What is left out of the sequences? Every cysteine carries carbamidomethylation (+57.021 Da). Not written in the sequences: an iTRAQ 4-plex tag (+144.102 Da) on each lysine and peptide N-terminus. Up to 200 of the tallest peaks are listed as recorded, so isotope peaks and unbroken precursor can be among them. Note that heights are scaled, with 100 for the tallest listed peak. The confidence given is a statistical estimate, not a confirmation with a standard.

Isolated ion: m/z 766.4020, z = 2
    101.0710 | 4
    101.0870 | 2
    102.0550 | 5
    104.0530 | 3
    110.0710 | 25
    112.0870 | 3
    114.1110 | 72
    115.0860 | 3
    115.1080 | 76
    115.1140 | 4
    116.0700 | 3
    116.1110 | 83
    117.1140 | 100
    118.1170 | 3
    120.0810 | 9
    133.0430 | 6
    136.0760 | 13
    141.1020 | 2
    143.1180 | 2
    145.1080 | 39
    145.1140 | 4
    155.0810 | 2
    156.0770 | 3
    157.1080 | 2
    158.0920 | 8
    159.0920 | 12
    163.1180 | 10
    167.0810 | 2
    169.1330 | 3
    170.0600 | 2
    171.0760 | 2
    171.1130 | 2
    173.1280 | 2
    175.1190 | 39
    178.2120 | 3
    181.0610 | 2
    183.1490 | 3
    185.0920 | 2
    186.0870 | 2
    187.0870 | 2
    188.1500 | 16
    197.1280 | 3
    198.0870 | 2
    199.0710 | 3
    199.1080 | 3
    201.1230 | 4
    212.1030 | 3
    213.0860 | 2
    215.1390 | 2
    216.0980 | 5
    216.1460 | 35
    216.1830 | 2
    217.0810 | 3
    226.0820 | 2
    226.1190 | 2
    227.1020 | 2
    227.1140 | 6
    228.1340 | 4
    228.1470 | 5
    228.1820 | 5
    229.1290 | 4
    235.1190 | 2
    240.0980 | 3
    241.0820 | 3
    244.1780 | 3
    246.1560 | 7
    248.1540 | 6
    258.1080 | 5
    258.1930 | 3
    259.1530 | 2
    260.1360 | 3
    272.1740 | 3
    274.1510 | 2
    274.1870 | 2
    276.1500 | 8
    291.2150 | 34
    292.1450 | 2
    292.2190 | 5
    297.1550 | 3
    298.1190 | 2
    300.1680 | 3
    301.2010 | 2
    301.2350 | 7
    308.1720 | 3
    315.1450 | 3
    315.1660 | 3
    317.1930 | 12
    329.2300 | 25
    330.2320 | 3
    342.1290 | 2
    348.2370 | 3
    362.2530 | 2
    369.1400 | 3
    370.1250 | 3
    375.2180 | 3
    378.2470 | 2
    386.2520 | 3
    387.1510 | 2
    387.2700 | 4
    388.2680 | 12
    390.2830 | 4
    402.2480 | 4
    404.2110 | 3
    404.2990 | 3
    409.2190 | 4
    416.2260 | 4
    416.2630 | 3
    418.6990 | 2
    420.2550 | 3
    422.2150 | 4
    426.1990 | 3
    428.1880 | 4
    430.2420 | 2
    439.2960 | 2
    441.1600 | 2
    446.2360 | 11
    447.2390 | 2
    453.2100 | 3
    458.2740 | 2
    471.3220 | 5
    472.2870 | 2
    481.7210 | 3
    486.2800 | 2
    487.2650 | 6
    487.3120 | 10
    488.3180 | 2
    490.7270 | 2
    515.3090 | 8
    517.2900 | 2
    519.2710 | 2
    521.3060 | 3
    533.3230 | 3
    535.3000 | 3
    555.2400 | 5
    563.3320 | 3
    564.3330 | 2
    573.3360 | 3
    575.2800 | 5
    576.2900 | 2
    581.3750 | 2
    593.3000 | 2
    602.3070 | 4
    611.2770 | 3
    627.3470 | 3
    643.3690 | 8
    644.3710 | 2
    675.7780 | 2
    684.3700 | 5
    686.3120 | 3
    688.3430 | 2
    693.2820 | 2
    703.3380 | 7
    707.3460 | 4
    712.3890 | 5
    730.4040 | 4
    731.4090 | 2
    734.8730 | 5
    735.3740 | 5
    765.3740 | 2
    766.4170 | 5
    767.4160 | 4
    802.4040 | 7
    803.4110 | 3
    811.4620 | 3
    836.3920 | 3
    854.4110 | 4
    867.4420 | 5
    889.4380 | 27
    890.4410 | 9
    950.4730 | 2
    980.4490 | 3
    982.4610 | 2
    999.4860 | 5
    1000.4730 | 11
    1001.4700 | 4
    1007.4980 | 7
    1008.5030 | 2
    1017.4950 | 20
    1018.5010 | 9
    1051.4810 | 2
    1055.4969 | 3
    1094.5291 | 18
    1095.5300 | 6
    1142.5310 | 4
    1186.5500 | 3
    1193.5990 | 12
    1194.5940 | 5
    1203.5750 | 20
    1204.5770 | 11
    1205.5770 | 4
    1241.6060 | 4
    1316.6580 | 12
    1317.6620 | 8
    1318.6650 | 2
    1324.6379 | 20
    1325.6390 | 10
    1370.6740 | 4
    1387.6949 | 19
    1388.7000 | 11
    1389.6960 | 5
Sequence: ALWQSVQEEAAR
Confidence: 99%
Chemical formula: C64[13C]3H106N19[15N]O21
Calculated monoisotopic mass: 1530.7912 Da
Error: -1.2 ppm
Matched intensity: 59%
Source protein: 4-hydroxyphenylpyruvate dioxygenase-like protein (Hpdl, Q8K248)
Stretches of unproven order: none
Explained peaks: 175.1190 is y1 | 246.1560 is y2 | 317.1930 is y3 | 446.2360 is y4 | 575.2800 is y5 | 703.3380 is y6 | 802.4040 is y7 | 889.4380 is y8 | 1017.4950 is y9 | 1203.5750 is y10 | 1316.6580 is y11 | 216.1460 is b1 | 329.2300 is b2 | 515.3090 is b3 | 643.3690 is b4 | 730.4040 is b5 | 157.1080 is y1-18 | 158.0920 is y1-17 | 228.1470 is y2-18 | 229.1290 is y2-17 | 300.1680 is y3-17 | 686.3120 is y6-17 | 999.4860 is y9-18 | 1000.4730 is y9-17 | 1186.5500 is y10-17 | 712.3890 is b5-18 | 811.4620 is b6-18 | 188.1500 is a1 | 301.2350 is a2 | 487.3120 is a3 | 198.0870 is internal QS-18 | 216.0980 is internal QS | 228.1340 is internal VQ | 240.0980 is internal QE-18 | 258.1080 is internal QE | 297.1550 is internal QSV-18 | 315.1450 is internal WQ | 315.1660 is internal QSV | 369.1400 is internal QEE-18 | 387.1510 is internal QEE | 101.0710 is immonium Q | 102.0550 is immonium E | 112.0870 is immonium R-17 | 159.0920 is immonium W | 145.1080 is cleaved tag | 114.1110 is reporter ion | 115.1080 is reporter ion | 115.1140 is reporter ion | 116.1110 is reporter ion | 117.1140 is reporter ion | 118.1170 is reporter ion iso1 | 330.2320 is b2 iso1 | 447.2390 is y4 iso1 | 488.3180 is a3 iso1 | 644.3710 is b4 iso1 | 731.4090 is b5 iso1 | 803.4110 is y7 iso1 | 890.4410 is y8 iso1 | 1001.4700 is y9-17 iso1 | 1018.5010 is y9 iso1 | 1204.5770 is y10 iso1 | 1205.5770 is y10 iso2 | 1317.6620 is y11 iso1 | 1318.6650 is y11 iso2

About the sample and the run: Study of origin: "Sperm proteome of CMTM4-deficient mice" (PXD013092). Taxonomy: Mus musculus. Sample conditions: material: sperm; itraq mix: Cmtm4 knockout and wild type. The protease used was trypsin. Source instrument: Q Exactive.